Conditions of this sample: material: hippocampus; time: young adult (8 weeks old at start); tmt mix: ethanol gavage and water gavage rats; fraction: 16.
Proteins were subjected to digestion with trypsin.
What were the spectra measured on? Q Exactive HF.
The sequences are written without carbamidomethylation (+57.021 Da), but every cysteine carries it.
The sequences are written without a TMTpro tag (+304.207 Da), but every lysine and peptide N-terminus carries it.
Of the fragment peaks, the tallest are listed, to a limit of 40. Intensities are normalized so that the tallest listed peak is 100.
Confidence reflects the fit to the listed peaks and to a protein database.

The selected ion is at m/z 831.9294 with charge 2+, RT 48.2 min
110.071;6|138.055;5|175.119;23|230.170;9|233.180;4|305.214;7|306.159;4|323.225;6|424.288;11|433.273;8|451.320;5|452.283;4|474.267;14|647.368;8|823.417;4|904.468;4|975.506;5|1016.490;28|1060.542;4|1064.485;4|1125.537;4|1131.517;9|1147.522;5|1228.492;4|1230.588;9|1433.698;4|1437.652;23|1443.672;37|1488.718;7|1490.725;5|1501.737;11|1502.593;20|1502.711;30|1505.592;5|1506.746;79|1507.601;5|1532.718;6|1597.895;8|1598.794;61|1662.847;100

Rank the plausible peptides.
QVDADAAQQWAR (firm, 99%)

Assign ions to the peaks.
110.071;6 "unknown"|138.055;5 "unknown"|175.119;23 "y1"|230.170;9 "unknown"|233.180;4 "unknown"|305.214;7 "cleaved tag"|306.159;4 "unknown"|323.225;6 "unknown"|424.288;11 "unknown"|433.273;8 "b1"|451.320;5 "unknown"|452.283;4 "unknown"|474.267;14 "unknown"|647.368;8 "b3"|823.417;4 "precursor-17^2+"|904.468;4 "b6"|975.506;5 "b7"|1016.490;28 "y9"|1060.542;4 "unknown"|1064.485;4 "unknown"|1125.537;4 "unknown"|1131.517;9 "y10"|1147.522;5 "unknown"|1228.492;4 "unknown"|1230.588;9 "y11"|1433.698;4 "unknown"|1437.652;23 "unknown"|1443.672;37 "unknown"|1488.718;7 "unknown"|1490.725;5 "unknown"|1501.737;11 "unknown"|1502.593;20 "unknown"|1502.711;30 "unknown"|1505.592;5 "unknown"|1506.746;79 "unknown"|1507.601;5 "unknown"|1532.718;6 "unknown"|1597.895;8 "unknown"|1598.794;61 "unknown"|1662.847;100 "precursor"

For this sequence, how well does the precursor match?
Computed m/z 831.9296, giving -0.2 ppm error.

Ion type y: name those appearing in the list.
y1, y9, y10 and y11.

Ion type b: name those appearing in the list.
b1, b3, b6 and b7.

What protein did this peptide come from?
NFKB inhibitor interacting Ras-like 1 (Nkiras1, A0A8I6APQ3), residues 245 to 256.